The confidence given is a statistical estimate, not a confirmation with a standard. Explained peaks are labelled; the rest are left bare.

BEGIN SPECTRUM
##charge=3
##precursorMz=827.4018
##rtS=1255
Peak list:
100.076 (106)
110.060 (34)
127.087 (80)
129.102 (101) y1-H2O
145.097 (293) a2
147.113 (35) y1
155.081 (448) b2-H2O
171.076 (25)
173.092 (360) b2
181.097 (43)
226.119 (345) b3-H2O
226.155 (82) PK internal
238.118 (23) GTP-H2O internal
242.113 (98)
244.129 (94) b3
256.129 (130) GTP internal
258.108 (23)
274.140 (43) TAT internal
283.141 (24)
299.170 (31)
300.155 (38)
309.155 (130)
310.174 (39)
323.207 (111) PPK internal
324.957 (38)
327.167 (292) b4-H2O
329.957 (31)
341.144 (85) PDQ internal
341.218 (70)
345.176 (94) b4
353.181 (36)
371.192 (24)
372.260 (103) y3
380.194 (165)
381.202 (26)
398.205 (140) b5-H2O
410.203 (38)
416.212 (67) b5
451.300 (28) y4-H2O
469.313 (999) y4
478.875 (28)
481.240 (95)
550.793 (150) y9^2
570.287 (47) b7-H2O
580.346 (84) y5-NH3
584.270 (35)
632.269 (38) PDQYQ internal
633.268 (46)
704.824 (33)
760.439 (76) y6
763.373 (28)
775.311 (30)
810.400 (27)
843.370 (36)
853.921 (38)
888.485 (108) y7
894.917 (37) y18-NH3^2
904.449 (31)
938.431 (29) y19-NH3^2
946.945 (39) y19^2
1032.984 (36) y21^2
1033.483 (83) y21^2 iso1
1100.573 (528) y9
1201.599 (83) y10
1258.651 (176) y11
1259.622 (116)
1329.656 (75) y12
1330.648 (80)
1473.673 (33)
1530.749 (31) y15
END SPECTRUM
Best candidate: ATATATASTSSGGSAGTPDQYQPPKK (high)
Modifications: none; Calculated mass: 2479.1827 Da; Bonds covered: 15 of 25; Neutral mass: 2479.184 Da

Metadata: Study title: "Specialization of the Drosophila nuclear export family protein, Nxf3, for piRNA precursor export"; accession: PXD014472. Organism of origin: Drosophila melanogaster. The study asks how piRNA precursors from dual-strand clusters in Drosophila ovaries are exported from the nucleus, and identifies Bootlegger and Nxf3 as required factors. Nxf3 was immunoprecipitated from wild-type ovaries and its co-purifying proteins were identified by mass spectrometry. The protein sample was treated with trypsin for digestion. The instrument in this experiment was Q Exactive HF; ions were fragmented by HCD.